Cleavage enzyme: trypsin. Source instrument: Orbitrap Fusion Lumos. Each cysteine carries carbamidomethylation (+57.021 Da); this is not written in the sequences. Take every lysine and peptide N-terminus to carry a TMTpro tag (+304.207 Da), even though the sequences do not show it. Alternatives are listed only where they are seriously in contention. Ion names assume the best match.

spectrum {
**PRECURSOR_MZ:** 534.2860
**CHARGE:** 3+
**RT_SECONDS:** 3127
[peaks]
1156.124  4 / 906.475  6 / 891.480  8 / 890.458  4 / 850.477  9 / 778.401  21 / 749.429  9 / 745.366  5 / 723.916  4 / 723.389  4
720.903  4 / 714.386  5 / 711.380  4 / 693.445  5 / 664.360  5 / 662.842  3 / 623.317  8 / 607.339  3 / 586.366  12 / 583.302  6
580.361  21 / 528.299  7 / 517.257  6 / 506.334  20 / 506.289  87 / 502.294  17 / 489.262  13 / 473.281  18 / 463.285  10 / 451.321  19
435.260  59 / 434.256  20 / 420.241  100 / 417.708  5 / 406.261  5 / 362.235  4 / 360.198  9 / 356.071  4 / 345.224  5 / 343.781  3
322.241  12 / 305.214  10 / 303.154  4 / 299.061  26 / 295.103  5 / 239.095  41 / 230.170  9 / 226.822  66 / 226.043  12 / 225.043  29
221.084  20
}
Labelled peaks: 360.198 [y3], 473.281 [y4], 586.366 [y5], 749.429 [y6], 850.477 [y7], 362.235 [b1], 463.285 [b2], 623.317 [b3], 305.214 [whole tag]
Possible peptides:
1) GTCQTYILGQR (90%)
Modified residues: only the fixed ones | Chemical formula: C62[13C]7H114N18[15N]2O21S | Error: -0.1 ppm | Share of listed intensity explained: 11% | Bonds covered: 8 of 10 | Residues whose order the peaks leave open: G9-R11